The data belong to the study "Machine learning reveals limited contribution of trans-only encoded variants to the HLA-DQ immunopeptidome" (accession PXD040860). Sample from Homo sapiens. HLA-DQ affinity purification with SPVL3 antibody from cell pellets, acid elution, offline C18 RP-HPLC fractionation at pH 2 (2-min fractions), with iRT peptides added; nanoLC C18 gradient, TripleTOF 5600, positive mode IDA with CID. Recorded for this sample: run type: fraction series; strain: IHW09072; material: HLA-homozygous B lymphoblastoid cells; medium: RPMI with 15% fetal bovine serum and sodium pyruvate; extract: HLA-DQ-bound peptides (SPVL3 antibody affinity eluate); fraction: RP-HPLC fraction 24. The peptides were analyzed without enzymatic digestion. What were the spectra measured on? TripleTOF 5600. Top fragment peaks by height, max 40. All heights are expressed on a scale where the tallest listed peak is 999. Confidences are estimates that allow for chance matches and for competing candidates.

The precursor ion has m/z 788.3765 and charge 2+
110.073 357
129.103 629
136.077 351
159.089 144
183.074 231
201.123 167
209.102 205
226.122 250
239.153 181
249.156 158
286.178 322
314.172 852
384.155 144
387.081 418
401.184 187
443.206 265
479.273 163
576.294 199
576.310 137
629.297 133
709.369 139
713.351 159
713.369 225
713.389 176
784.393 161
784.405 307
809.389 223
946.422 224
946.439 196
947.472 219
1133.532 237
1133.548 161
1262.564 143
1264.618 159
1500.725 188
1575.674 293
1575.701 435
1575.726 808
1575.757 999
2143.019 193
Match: (ac)-SALEWYAHKSLGDG [0.99]
Calculated monoisotopic mass: 1574.7365 Da
Precursor mass error: +1.2 ppm
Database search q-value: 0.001
Protein: Acyl-coenzyme A thioesterase MBLAC2 (MBLAC2, Q68D91)
Protein's organism: Homo sapiens
Stretches of unproven order: S1-L3, K9-D13
Identified fragments:
110.073 357 imm. H
129.103 629 unassigned
136.077 351 imm. Y
159.089 144 imm. W
183.074 231 b2-H2O
201.123 167 unassigned
209.102 205 unassigned
226.122 250 unassigned
239.153 181 unassigned
249.156 158 unassigned
286.178 322 a3
314.172 852 b3
384.155 144 unassigned
387.081 418 unassigned
401.184 187 unassigned
443.206 265 b4
479.273 163 unassigned
576.294 199 y6
576.310 137 unassigned
629.297 133 b5
709.369 139 unassigned
713.351 159 y7
713.369 225 unassigned
713.389 176 unassigned
784.393 161 y8
784.405 307 unassigned
809.389 223 unassigned
946.422 224 unassigned
946.439 196 unassigned
947.472 219 y9
1133.532 237 y10
1133.548 161 unassigned
1262.564 143 y11
1264.618 159 unassigned
1500.725 188 b13
1575.674 293 unassigned
1575.701 435 unassigned
1575.726 808 p
1575.757 999 unassigned
2143.019 193 unassigned